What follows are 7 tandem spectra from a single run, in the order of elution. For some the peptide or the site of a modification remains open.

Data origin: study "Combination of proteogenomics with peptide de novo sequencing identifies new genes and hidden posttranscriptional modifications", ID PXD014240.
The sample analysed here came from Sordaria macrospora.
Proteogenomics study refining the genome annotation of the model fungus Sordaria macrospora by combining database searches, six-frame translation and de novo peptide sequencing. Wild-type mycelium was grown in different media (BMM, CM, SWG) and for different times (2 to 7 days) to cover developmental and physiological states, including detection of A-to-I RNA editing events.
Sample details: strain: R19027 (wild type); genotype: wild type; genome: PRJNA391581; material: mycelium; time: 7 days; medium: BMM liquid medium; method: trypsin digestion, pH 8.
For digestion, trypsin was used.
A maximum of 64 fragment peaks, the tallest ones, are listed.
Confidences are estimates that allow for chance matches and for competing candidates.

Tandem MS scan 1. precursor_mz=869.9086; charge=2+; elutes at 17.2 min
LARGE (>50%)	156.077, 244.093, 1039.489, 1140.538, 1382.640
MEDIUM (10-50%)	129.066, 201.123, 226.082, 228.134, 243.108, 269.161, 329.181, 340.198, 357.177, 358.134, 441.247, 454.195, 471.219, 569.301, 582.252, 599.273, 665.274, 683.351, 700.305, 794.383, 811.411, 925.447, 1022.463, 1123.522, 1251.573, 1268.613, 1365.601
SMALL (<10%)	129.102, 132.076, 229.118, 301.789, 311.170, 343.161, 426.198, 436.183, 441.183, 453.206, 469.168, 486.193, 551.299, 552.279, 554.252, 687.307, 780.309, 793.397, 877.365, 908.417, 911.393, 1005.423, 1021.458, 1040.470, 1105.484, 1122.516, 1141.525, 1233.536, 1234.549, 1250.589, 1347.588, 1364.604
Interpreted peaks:
156.077 → y1 +H
269.161 → y2 +L
340.198 → y3 +A
441.247 → y4 +T
569.301 → y5 +Q
683.351 → y6 +N
811.411 → y7 +Q
925.447 → y8 +N
1039.489 → y9 +N
1140.538 → y10 +T
1382.640 → y12 +NQ
129.066 → b2 +GA
244.093 → b3 +D
357.177 → b4 +I
471.219 → b5 +N
599.273 → b6 +Q
551.299 → y5-H2O
552.279 → y5-NH3
793.397 → y7-H2O
794.383 → y7-NH3
908.417 → y8-NH3
1022.463 → y9-NH3
1122.516 → y10-H2O
1123.522 → y10-NH3
1250.589 → y11-H2O
1251.573 → y11-NH3
1365.601 → y12-NH3
226.082 → b3-H2O
453.206 → b5-H2O
454.195 → b5-NH3
582.252 → b6-NH3
911.393 → b9-NH3
329.181 → a4
201.123 → int(DI-CO)
228.134 → int(IN)
229.118 → int(DI)
243.108 → int(NQ)
343.161 → int(DIN)
Matches:
  GADINQTNNQNQTALH: 0.99
Matched intensity: 84%

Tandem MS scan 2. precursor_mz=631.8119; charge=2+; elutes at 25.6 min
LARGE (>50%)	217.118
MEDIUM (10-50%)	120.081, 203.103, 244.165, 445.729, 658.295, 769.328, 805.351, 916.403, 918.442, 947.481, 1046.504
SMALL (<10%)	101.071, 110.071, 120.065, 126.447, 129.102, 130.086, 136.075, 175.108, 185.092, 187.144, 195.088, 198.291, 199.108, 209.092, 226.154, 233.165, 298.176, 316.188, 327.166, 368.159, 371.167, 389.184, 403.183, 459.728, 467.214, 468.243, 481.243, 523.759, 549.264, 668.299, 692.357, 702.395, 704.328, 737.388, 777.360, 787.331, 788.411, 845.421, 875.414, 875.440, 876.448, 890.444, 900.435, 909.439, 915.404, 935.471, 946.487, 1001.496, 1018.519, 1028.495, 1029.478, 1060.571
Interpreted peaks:
120.065 → y1 +T
217.118 → y2 +P
195.088 → b2 +HG
658.295 → b6
805.351 → b7 +F
403.183 → b7(2+)
918.442 → b8 +I
459.728 → b8(2+)
1046.504 → b9 +Q
523.759 → b9(2+)
199.108 → y2-H2O
327.166 → y3-H2O
900.435 → b8-H2O
1028.495 → b9-H2O
1029.478 → b9-NH3
368.159 → int(GYF)
481.243 → int(GYFI)
101.071 → Imm-Q
110.071 → Imm-H
120.081 → Imm-F
136.075 → Imm-Y
Matches:
  HGDKGYFIQPT: 0.99
Matched intensity: 55%

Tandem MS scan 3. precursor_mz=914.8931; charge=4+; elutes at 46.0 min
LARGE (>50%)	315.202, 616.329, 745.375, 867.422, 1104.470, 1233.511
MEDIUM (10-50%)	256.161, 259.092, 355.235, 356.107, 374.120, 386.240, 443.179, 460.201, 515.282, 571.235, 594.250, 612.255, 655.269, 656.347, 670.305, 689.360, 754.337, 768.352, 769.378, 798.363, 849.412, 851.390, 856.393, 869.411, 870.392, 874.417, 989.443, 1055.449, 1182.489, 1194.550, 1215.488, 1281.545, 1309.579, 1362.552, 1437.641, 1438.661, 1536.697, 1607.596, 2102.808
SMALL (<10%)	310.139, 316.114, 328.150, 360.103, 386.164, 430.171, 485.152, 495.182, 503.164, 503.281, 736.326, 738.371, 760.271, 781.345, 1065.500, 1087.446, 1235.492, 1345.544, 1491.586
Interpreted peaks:
315.202 → y3 +APK
386.240 → y4 +A
515.282 → y5 +E
616.329 → y6 +T
745.375 → y7 +E
874.417 → y8 +E
989.443 → y9 +D
1104.470 → y10 +D
1233.511 → y11 +E
1362.552 → y12 +E
1491.586 → y13 +E
256.161 → b3 +AAI
355.235 → b4 +V
738.371 → b8
867.422 → b9 +E
1194.550 → b12 +PTE
1309.579 → b13 +D
1437.641 → b14 +Q
1536.697 → b15 +V
856.393 → y8-H2O
1087.446 → y10-NH3
1215.488 → y11-H2O
1345.544 → y12-NH3
2102.808 → y19-H2O
849.412 → b9-H2O
259.092 → int(EE)
310.139 → int(TEP-H2O)
316.114 → int(GEE)
328.150 → int(TEP)
356.107 → int(EED-H2O)
360.103 → int(EDD)
374.120 → int(EED)
386.164 → int(QAGE)
443.179 → int(PTED)
503.164 → int(EEDE)
571.235 → int(PTEDQ)
670.305 → int(PTEDQV)
Matches:
  AAIVN[Ammonia-loss]GQTEPTEDQVQAGEEDEEEDDEETEAAPK: 0.60
  AAIVNGQ[Ammonia-loss]TEPTEDQVQAGEEDEEEDDEETEAAPK: 0.10
  other: 0.30
Positional isomers that this scan does not fully resolve.

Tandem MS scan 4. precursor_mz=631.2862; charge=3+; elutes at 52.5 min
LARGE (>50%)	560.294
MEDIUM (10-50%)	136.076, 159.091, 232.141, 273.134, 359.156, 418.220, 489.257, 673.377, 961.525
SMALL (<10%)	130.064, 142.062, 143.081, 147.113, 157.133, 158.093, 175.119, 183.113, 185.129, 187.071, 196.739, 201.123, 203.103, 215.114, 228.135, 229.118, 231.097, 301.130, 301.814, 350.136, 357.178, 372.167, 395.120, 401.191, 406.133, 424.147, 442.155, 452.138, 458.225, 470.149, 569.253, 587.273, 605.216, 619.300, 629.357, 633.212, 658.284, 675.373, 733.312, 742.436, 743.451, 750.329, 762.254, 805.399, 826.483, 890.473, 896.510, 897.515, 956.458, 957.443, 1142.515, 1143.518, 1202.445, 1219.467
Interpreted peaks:
175.119 → y1 +R
232.141 → y2 +G
418.220 → y3 +W
489.257 → y4 +A
560.294 → y5 +A
673.377 → y6 +I
956.458 → y9 +N[Ammonia-loss]GE
1142.515 → y11 +GE
231.097 → b2 +TE
359.156 → b3 +Q
458.225 → b4 +V
587.273 → b5 +E
750.329 → b6 +Y
1219.467 → b11
158.093 → y1-NH3
215.114 → y2-NH3
401.191 → y3-NH3
569.253 → b5-H2O
1202.445 → b11-NH3
203.103 → a2
143.081 → int(AA)
157.133 → int(IA-CO)
185.129 → int(IA)
187.071 → int(GE)
201.123 → int(VE-CO)
228.135 → int(QV)
229.118 → int(VE)
350.136 → int(EYG)
357.178 → int(EQV)
136.076 → Imm-Y
159.091 → Imm-W
1143.518 → y11 iso1
Matches:
  TEQVEYGEN[Ammonia-loss]GEIAAWGR: 0.70
  other: 0.30

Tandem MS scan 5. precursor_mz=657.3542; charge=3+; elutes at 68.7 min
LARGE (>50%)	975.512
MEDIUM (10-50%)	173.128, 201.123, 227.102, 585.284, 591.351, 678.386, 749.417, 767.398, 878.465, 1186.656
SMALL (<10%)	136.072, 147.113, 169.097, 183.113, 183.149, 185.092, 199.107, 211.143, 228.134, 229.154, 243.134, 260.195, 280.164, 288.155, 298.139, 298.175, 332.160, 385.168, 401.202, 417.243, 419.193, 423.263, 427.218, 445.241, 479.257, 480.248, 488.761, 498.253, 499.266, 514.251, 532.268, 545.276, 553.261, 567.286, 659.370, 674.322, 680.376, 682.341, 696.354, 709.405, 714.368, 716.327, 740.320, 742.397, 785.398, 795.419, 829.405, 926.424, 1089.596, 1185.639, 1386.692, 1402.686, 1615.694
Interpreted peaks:
147.113 → y1 +K
260.195 → y2 +I
423.263 → y3 +Y
591.351 → y5 +PA
678.386 → y6 +S
749.417 → y7 +A
878.465 → y8 +E
975.512 → y9 +P
1185.639 → y11 +PL
201.123 → b2 +SI
288.155 → b3 +S
714.368 → b7
785.398 → b8 +A
479.257 → y9-H2O(2+)
183.113 → b2-H2O
696.354 → b7-H2O
767.398 → b8-H2O
173.128 → a2
169.097 → int(AP)
183.149 → int(PL-CO)
185.092 → int(SP)
199.107 → int(PE-CO)
211.143 → int(PL)
227.102 → int(PE)
243.134 → int(LE)
280.164 → int(ISP-H2O)
298.139 → int(EAP)
298.175 → int(ISP)
332.160 → int(PAY)
401.202 → int(SLEA)
419.193 → int(SPAY)
427.218 → int(PSLE)
445.241 → int(PAYI)
498.253 → int(PSLEA)
553.261 → int(PEASPA)
Matches:
  SISPSLEAPLPEASPAYIK: 0.99
Matched intensity: 79%

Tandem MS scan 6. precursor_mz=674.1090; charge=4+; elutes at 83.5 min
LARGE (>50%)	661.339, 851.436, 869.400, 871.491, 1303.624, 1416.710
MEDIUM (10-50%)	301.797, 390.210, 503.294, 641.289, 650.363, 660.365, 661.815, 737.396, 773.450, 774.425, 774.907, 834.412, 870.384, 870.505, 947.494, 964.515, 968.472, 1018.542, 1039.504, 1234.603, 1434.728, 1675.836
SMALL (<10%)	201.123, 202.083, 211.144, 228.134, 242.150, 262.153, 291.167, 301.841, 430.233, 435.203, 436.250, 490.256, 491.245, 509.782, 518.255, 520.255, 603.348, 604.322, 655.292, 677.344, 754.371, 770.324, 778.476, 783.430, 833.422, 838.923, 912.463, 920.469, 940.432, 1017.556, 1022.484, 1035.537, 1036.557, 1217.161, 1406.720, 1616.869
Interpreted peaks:
291.167 → y3 +SGK
491.245 → y5 +AQ[Deamidated]
604.322 → y6 +L
661.339 → y7 +G
774.425 → y8 +I
871.491 → y9 +P
436.250 → y9(2+)
1018.542 → y10 +F
509.782 → y10(2+)
783.430 → b7
920.469 → b8 +H
518.255 → b9(2+) +D
1234.603 → b11 +AQ
1434.728 → b13 +SI
1675.836 → b15 +IQ
947.494 → y18-NH3(2+)
1303.624 → b12-H2O
1416.710 → b13-H2O
1036.557 → b19-H2O(2+)
1406.720 → a13
242.150 → int(GLA)
Matches:
  KPTDELVHDAQSIIQFPIGLAQ[Deamidated]SGK: 0.45
  KPTDELVHDAQSIIQ[Deamidated]FPIGLAQSGK: 0.40
  other: 0.15
Positional isomers that this scan does not fully resolve.

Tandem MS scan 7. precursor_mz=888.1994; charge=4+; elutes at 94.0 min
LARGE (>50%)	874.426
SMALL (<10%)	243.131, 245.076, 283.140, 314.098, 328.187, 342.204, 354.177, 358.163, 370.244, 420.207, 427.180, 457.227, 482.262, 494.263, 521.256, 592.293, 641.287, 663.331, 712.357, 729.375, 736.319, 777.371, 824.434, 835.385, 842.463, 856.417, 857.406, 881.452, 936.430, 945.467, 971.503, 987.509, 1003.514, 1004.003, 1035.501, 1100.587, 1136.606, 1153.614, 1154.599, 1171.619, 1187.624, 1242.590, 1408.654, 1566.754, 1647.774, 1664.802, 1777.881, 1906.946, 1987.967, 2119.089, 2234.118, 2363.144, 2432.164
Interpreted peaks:
420.207 → y4
521.256 → y5 +T
592.293 → y6 +A
663.331 → y7 +A
777.371 → y8 +N
874.426 → y9 +P
987.509 → y10 +I
494.263 → y10(2+)
1100.587 → y11 +L
1187.624 → y12 +S
370.244 → b3 +QKI
729.375 → b6 +ETE
842.463 → b7 +L
971.503 → b8 +E
1171.619 → b10 +TV
1664.802 → b14
1777.881 → b15 +L
1906.946 → b16 +E
1003.514 → b17(2+) +V
2119.089 → b18 +L
2234.118 → b19 +D
2363.144 → b20 +E
856.417 → y9-H2O
857.406 → y9-NH3
482.262 → b4-NH3
712.357 → b6-NH3
1153.614 → b10-H2O
1154.599 → b10-NH3
1647.774 → b14-NH3
945.467 → b16-NH3(2+)
1987.967 → b17-H2O
2432.164 → b21-H2O
245.076 → int(DE)
283.140 → int(PNA)
328.187 → int(DVL)
342.204 → int(VLE)
354.177 → int(PNAA)
358.163 → int(LDE)
457.227 → int(DVLE)
Matches:
  QKIETELETVC[Trioxidation]KDVLEVLDESLIPNAATGESK: 0.80
  other: 0.20